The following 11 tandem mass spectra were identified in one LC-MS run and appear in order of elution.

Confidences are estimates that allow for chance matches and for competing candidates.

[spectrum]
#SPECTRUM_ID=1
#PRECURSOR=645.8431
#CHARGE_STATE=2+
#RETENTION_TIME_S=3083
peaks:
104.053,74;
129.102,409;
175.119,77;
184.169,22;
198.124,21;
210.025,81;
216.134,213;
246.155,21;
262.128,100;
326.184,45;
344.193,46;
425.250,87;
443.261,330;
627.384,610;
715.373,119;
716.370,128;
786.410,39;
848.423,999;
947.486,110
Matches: {"GASKVPVYQGER": 0.90}
Intensity explained: 55% | Source protein: Esterified fatty acid cis/trans isomerase (cti, Q88KB4) | Protein's organism: Pseudomonas putida | Order not shown by the fragments: G1-K4, P6-E11
Explained peaks: y_1 at 175.119 | y_7 at 848.423 | y_8 at 947.486 | b_4 at 344.193 | b_5 at 443.261 | b_4-H2O at 326.184 | b_5-H2O at 425.250 | internal SK-H2O at 198.124 | internal SK at 216.134

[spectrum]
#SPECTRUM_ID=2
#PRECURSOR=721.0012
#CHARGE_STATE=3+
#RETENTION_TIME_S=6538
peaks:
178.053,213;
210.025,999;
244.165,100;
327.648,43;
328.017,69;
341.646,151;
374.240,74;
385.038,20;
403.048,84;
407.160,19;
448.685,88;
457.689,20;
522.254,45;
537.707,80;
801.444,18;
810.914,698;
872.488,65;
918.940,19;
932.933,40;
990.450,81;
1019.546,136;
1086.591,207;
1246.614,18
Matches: {"GRGGGHC[+57.0215]MTC[+57.0215]PIVRDPINY selected as M+1": 0.85}
Intensity explained: 20% | Order not shown by the fragments: G1-H6, P11-I17, N18-Y19
Explained peaks: y_9 at 1086.591 | y_10 at 1246.614 | b_6 at 522.254 | b_7(2+) at 341.646 | b_8(2+) at 407.160 | b_9(2+) at 457.689 | b_10(2+) at 537.707 | b_17(2+) at 932.933 | b_9-H2O(2+) at 448.685

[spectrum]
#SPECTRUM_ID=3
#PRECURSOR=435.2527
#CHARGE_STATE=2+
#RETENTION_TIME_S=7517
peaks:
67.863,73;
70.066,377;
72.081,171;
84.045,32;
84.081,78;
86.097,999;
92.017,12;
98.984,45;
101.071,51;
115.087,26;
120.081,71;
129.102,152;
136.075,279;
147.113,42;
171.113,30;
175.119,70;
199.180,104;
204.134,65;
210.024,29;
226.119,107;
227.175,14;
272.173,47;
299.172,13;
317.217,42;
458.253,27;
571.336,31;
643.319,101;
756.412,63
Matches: {"LGQLWPR": 0.99}
Intensity explained: 55% | Source protein: Translocation and assembly module TamB C-terminal domain-containing protein (PP_2893, Q88IV6) | Protein's organism: Pseudomonas putida | Order not shown by the fragments: none
Explained peaks: y_1 at 175.119 | y_2 at 272.173 | y_3 at 458.253 | y_4 at 571.336 | y_6 at 756.412 | b_2 at 171.113 | b_3 at 299.172 | immonium P at 70.066 | immonium Q-NH3 at 84.045 | immonium L/I at 86.097 | immonium Q at 101.071

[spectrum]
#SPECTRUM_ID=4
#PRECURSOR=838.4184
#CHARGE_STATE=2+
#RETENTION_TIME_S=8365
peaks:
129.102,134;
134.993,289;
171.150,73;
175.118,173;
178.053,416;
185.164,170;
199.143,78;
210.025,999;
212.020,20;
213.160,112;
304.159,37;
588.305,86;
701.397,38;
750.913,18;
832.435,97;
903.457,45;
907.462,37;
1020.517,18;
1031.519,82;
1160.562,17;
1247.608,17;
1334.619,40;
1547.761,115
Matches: {"LVESSEQAMLAQVDR": 0.99}
Intensity explained: 28% | Source protein: Choline betaine-binding protein (PP_0076, Q88RQ3) | Protein's organism: Pseudomonas putida | Order not shown by the fragments: L1-V2, A11-D14
Explained peaks: y_1 at 175.118 | y_5 at 588.305 | y_6 at 701.397 | y_7 at 832.435 | y_8 at 903.457 | y_9 at 1031.519 | y_10 at 1160.562 | y_11 at 1247.608 | y_12 at 1334.619 | b_2 at 213.160 | a_2 at 185.164

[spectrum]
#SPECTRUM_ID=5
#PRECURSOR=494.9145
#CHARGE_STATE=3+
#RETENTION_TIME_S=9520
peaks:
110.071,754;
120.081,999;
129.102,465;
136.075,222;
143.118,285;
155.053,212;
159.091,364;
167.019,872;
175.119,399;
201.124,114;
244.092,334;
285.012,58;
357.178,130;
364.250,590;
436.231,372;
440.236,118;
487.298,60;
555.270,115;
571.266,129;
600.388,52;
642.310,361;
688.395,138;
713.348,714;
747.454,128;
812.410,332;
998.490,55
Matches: {"AGLDQWVAAMHQR": 0.98}
Intensity explained: 45% | Source protein: histidine kinase (pfeS-II, Q88MC1) | Protein's organism: Pseudomonas putida | Order not shown by the fragments: A1-D4, H11-Q12
Explained peaks: y_1 at 175.119 | y_3 at 440.236 | y_4 at 571.266 | y_5 at 642.310 | y_6 at 713.348 | y_7 at 812.410 | y_8 at 998.490 | b_4 at 357.178 | y_9-NH3(2+) at 555.270 | internal DQ at 244.092 | immonium H at 110.071 | immonium W at 159.091

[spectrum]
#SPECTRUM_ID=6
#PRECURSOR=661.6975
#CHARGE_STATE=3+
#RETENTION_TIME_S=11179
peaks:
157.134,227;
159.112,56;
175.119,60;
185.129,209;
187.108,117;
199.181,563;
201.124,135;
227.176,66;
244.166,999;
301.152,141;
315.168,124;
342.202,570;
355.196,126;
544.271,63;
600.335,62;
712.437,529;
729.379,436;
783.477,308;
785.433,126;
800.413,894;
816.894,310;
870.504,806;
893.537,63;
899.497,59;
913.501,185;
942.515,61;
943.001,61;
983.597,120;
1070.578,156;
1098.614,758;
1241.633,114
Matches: {"VSNLLSKAEGAIAEQVEPK": 0.99}
Intensity explained: 56% | Source protein: Glycine--tRNA ligase beta subunit (glyS, Q88RR9) | Protein's organism: Pseudomonas putida | Order not shown by the fragments: V1-S2, L5-K7, A8-E9, G10-A11, Q15-E17, P18-K19
Explained peaks: y_2 at 244.166 | y_5 at 600.335 | y_6 at 729.379 | y_7 at 800.413 | y_8 at 913.501 | y_12 at 1241.633 | y_15(2+) at 785.433 | b_2 at 187.108 | b_3 at 301.152 | b_9 at 942.515 | b_11 at 1070.578 | y_3-H2O at 355.196 | a_2 at 159.112 | internal AI-CO at 157.134 | internal AI at 185.129 | internal LL-CO at 199.181 | internal LS at 201.124 | internal LL at 227.176 | internal SNL at 315.168

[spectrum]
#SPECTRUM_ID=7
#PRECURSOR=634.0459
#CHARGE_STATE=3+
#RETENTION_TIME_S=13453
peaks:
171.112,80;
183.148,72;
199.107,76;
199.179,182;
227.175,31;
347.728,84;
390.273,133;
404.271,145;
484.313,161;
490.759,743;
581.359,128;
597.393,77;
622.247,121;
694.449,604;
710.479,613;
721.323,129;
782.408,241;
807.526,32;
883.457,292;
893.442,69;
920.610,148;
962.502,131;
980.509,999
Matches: {"LIKLELPLPTYEMVLK": 0.90}
Intensity explained: 77% | Source protein: Glycine--tRNA ligase alpha subunit (glyQ, Q88RR8) | Protein's organism: Pseudomonas putida | Order not shown by the fragments: K3-E5, Y11-K16
Explained peaks: y_6 at 782.408 | y_7 at 883.457 | y_8 at 980.509 | y_8(2+) at 490.759 | b_2 at 227.175 | b_5 at 597.393 | b_6 at 710.479 | b_7 at 807.526 | b_7(2+) at 404.271 | b_8 at 920.610 | y_8-H2O at 962.502 | a_2 at 199.179 | internal PT-CO at 171.112 | internal PT at 199.107 | internal IKLE at 484.313 | internal PTYEMV at 721.323

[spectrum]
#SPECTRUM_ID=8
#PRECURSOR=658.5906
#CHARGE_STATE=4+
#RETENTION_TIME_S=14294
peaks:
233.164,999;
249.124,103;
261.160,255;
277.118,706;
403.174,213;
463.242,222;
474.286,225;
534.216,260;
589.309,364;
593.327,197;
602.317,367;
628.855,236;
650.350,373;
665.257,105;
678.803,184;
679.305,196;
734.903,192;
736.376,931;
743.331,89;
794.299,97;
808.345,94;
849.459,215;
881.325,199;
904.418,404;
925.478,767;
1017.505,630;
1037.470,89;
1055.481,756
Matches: {"KSDTLREIIEAPDADQLFDWLR": 0.90}
Intensity explained: 23% | Source protein: Bis(5'-nucleosyl)-tetraphosphatase, symmetrical (apaH, Q88QT8) | Protein's organism: Pseudomonas putida | Order not shown by the fragments: K1-E10, P12-Q16, W20-R22
Explained peaks: y_3 at 474.286 | y_4 at 589.309 | y_5 at 736.376 | y_6 at 849.459 | b_10(2+) at 593.327 | b_11(2+) at 628.855

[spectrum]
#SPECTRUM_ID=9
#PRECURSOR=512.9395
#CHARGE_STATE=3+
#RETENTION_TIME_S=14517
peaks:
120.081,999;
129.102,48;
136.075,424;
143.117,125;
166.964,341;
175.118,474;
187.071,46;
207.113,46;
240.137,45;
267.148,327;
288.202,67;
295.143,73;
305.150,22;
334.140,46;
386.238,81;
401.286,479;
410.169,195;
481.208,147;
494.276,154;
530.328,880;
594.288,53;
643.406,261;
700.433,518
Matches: {"FFDALDQGLELLR": 0.99}
Intensity explained: 78% | Source protein: Probable cysteine desulfurase (csdA, Q9Z408) | Protein's organism: Pseudomonas putida | Order not shown by the fragments: D6-Q7
Explained peaks: y_1 at 175.118 | y_2 at 288.202 | y_3 at 401.286 | y_4 at 530.328 | y_5 at 643.406 | y_6 at 700.433 | b_2 at 295.143 | b_3 at 410.169 | b_4 at 481.208 | b_5 at 594.288 | a_2 at 267.148 | internal DA at 187.071 | internal FDA at 334.140 | immonium F at 120.081

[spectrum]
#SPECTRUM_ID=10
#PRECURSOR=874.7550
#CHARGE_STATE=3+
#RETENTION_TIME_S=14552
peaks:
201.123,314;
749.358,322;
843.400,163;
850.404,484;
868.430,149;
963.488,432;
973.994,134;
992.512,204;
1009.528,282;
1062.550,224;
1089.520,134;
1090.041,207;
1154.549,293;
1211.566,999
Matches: {"TVDEC[+57.0215]AEQARADLTVITNLMESR": 0.90}
Intensity explained: 70% | Source protein: Bifunctional uridylyltransferase/uridylyl-removing enzyme (glnD, Q88MI2) | Protein's organism: Pseudomonas putida | Order not shown by the fragments: T1-V2, D3-E4, C5-A6, E7-T14, N18-R23
Explained peaks: y_6 at 749.358 | y_7 at 850.404 | y_8 at 963.488 | y_9 at 1062.550 | y_17(2+) at 973.994 | y_19(2+) at 1089.520 | y_21(2+) at 1211.566 | b_2 at 201.123

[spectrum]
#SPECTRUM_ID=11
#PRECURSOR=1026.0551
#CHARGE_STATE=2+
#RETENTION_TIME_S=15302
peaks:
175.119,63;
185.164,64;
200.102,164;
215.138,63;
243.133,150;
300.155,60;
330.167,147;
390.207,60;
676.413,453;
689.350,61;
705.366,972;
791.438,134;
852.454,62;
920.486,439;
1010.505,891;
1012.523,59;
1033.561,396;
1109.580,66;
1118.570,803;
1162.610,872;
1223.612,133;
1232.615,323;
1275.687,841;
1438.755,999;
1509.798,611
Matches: {"VLTDLAYLEIEDGAFILR": 0.99}
Intensity explained: 60% | Source protein: 3-oxoadipate CoA-transferase (atoB, Q88I78) | Protein's organism: Pseudomonas putida | Order not shown by the fragments: V1-L5, G13-L17
Explained peaks: y_1 at 175.119 | y_6 at 676.413 | y_7 at 791.438 | y_8 at 920.486 | y_9 at 1033.561 | y_10 at 1162.610 | y_11 at 1275.687 | y_12 at 1438.755 | y_13 at 1509.798 | a_2 at 185.164 | internal LT at 215.138 | internal LE at 243.133 | internal DLA at 300.155 | internal LTD at 330.167

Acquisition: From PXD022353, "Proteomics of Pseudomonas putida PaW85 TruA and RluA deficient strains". This one is from Pseudomonas putida KT2440. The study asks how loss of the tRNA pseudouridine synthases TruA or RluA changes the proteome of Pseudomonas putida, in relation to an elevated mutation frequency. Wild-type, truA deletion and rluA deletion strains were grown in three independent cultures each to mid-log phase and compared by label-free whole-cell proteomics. Digestion of the proteins employed trypsin. MS/MS acquired on LTQ Orbitrap XL.